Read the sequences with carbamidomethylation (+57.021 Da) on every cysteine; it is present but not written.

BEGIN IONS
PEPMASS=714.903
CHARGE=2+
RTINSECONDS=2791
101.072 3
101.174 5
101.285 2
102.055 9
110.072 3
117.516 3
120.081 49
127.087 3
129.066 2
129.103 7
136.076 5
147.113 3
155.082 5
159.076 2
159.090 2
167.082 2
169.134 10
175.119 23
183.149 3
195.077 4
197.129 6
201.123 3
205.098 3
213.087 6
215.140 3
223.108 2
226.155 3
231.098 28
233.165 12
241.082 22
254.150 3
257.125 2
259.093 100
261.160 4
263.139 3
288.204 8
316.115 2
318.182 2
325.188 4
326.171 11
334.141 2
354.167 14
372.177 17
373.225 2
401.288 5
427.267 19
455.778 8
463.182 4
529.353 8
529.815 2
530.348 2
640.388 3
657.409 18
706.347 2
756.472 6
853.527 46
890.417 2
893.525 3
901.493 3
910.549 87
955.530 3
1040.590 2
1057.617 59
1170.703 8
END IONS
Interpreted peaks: 259.093 is b2; 910.549 is y8; 1057.617 is y9; 120.081 is imm F; 853.527 is y7; 231.098 is a2; 175.119 is y1; 241.082 is b2-H2O; 427.267 is y7(2+); 657.409 is y5; 372.177 is b3; 354.167 is b3-H2O; 233.165 is int(IF-CO); 169.134 is int(PV-CO); 102.055 is a1; 1170.703 is y10; 455.778 is y8(2+); 288.204 is y2; 197.129 is int(PV); 756.472 is y6; 155.082 is int(GP); 401.288 is y3; 261.160 is int(IF); 325.188 is int(PVQ); 254.150 is int(GPV); 893.525 is y8-NH3; 205.098 is int(FG); 101.072 is imm Q; 127.087 is int(GP-CO); 257.125 is int(QQ); 1040.590 is y9-NH3; 318.182 is int(IFG)
Leading candidate: EEIFGPVQQLIR [98%]
Theoretical neutral mass: 1427.7773 Da
Explained intensity: 84%
Order not fixed by the main ion series: none

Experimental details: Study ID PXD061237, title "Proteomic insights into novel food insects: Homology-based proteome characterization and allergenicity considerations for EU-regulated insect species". Sample conditions: material: dried whole insect powder. Protease for the digest: trypsin. Measured on Q Exactive HF.